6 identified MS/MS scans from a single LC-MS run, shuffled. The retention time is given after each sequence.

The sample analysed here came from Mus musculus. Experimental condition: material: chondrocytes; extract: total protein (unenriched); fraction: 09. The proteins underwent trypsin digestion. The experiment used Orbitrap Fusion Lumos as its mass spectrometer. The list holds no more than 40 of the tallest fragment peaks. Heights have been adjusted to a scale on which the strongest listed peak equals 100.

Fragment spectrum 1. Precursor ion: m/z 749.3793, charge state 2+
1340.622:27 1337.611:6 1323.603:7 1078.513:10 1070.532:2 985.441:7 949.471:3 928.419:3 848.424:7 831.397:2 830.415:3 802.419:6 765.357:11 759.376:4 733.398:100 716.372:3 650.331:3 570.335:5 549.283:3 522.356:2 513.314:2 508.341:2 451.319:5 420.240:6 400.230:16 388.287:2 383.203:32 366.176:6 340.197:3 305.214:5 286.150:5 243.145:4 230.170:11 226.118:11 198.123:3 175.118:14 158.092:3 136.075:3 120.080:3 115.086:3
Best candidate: (tmtpro)-DETN(deam)YGIPQR [near certain]
Identified fragments: 733.40 [y6] | 383.20 [y3-NH3] | 400.23 [y3] | 175.12 [y1] | 226.12 [internal PQ] | 765.36 [b4] | 1078.51 [y9] | 848.42 [y7] | 985.44 [b6] | 420.24 [b1] | 305.21 [whole tag] | 286.15 [y2-NH3] | 570.34 [y5] | 949.47 [y8] | 549.28 [b2] | 136.08 [immonium Y] | 158.09 [y1-NH3] | 928.42 [b5] | 650.33 [b3] | 198.12 [internal PQ-CO] | 716.37 [y6-NH3] | 513.31 [y4] | 831.40 [y7-NH3]
Recorded at 51.1 min

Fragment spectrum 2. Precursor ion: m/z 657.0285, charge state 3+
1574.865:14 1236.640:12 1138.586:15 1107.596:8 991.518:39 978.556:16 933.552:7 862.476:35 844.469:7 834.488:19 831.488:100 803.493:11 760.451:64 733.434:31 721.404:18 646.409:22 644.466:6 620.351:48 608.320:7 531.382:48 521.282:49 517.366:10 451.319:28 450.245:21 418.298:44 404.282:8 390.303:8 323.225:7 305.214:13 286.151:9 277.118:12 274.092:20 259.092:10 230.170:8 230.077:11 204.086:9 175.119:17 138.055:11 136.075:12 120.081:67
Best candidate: (tmtpro)-LLN(deam)NAFEELVAFQR [very likely]
Identified fragments: 831.49 [b5] | 120.08 [immonium F] | 760.45 [b4] | 521.28 [y4] | 531.38 [b2] | 620.35 [y5] | 418.30 [b1] | 991.52 [y8] | 862.48 [y7] | 733.43 [y6] | 646.41 [b3] | 450.25 [y3] | 175.12 [y1] | 978.56 [b6] | 1138.59 [y9] | 305.21 [whole tag] | 1236.64 [b8] | 277.12 [internal FE] | 803.49 [a5] | 230.08 [internal N(deam)N] | 259.09 [internal EE] | 286.15 [y2-NH3] | 1107.60 [b7] | 390.30 [a1] | 844.47 [y7-H2O]
Recorded at 123.4 min

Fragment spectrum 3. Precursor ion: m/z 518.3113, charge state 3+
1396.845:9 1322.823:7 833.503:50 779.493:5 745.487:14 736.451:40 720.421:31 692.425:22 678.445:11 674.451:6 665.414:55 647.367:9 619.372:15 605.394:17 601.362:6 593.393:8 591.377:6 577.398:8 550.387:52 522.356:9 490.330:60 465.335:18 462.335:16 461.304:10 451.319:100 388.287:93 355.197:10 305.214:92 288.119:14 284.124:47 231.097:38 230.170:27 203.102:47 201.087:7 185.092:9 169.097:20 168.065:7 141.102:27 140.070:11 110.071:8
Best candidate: TEGK(tmtpro)PADVK(tmtpro) [near certain]
Identified fragments: 451.32 [y1] | 305.21 [whole tag] | 490.33 [internal GK(tmtpro)] | 665.41 [y3] | 550.39 [y2] | 833.50 [y5] | 203.10 [a2] | 284.12 [internal PAD] | 736.45 [y4] | 231.10 [b2] | 720.42 [b4] | 141.10 [internal PA-CO] | 692.43 [a4] | 169.10 [internal PA] | 462.34 [internal GK(tmtpro)-CO] | 619.37 [internal EGK(tmtpro)] | 288.12 [b3] | 1322.82 [y7] | 601.36 [internal EGK(tmtpro)-H2O]
Recorded at 38.9 min

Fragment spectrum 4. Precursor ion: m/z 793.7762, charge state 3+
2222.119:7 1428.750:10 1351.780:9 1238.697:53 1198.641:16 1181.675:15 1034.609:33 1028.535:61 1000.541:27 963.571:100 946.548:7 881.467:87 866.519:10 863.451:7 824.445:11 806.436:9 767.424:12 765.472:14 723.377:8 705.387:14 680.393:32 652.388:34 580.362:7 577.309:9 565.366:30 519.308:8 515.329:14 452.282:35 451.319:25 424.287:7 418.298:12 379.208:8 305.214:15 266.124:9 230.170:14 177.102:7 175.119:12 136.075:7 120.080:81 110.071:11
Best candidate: (tmtpro)-FLN(deam)SGGFIGFAPTIHQIVR [near certain]
Identified fragments: 963.57 [y8] | 881.47 [b6] | 120.08 [immonium F] | 1028.54 [b7] | 1238.70 [y11] | 452.28 [b1] | 652.39 [y5] | 1034.61 [y9] | 680.39 [b3] | 565.37 [b2] | 1000.54 [a7] | 1198.64 [b9] | 305.21 [whole tag] | 1181.68 [y10] | 515.33 [y4] | 765.47 [y6] | 175.12 [y1] | 767.42 [b4] | 110.07 [immonium H] | 824.45 [b5] | 866.52 [y7] | 577.31 [internal PTIHQ] | 806.44 [b5-H2O] | 266.12 [internal HQ] | 1351.78 [y12] | 379.21 [internal IHQ] | 424.29 [a1] | 946.55 [y8-NH3] | 863.45 [b6-H2O]
Recorded at 113.9 min

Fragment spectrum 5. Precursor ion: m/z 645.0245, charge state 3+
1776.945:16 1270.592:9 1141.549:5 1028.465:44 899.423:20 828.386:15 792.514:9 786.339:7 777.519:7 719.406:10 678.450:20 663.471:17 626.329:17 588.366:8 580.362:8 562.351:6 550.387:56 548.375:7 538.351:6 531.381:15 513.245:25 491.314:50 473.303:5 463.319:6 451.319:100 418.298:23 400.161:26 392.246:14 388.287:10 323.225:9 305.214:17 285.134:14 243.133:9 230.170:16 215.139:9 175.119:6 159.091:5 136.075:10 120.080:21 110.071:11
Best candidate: FHDIISDAEIEIVK(tmtpro) [near certain]
Identified fragments: 451.32 [y1] | 550.39 [y2] | 1028.47 [b9] | 400.16 [b3] | 513.25 [b4] | 120.08 [immonium F] | 899.42 [b8] | 663.47 [y3] | 305.21 [whole tag] | 626.33 [b5] | 828.39 [b7] | 285.13 [b2] | 110.07 [immonium H] | 215.14 [internal EI-CO] | 243.13 [internal EI] | 792.51 [y4] | 1270.59 [b11] | 1141.55 [b10]
Recorded at 96.5 min

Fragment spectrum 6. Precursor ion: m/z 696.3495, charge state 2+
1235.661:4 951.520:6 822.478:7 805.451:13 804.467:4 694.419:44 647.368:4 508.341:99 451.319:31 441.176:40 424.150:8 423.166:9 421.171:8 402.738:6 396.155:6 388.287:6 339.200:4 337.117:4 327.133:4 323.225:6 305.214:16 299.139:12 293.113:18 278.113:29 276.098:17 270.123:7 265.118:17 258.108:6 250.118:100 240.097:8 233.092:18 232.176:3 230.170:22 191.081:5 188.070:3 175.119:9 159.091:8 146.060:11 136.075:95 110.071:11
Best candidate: NYYEQWGK(tmtpro) [near certain]
Identified fragments: 250.12 [a2] | 508.34 [y2] | 136.08 [immonium Y] | 694.42 [y3] | 441.18 [b3] | 451.32 [y1] | 278.11 [b2] | 293.11 [internal YE] | 265.12 [internal YE-CO] | 305.21 [whole tag] | 805.45 [y4-NH3] | 299.14 [internal YY-CO] | 423.17 [b3-H2O] | 424.15 [b3-NH3] | 159.09 [immonium W] | 240.10 [internal EQ-H2O] | 421.17 [internal YEQ] | 822.48 [y4] | 258.11 [internal EQ] | 951.52 [y5] | 327.13 [internal YY] | 804.47 [y4-H2O]
Recorded at 61.5 min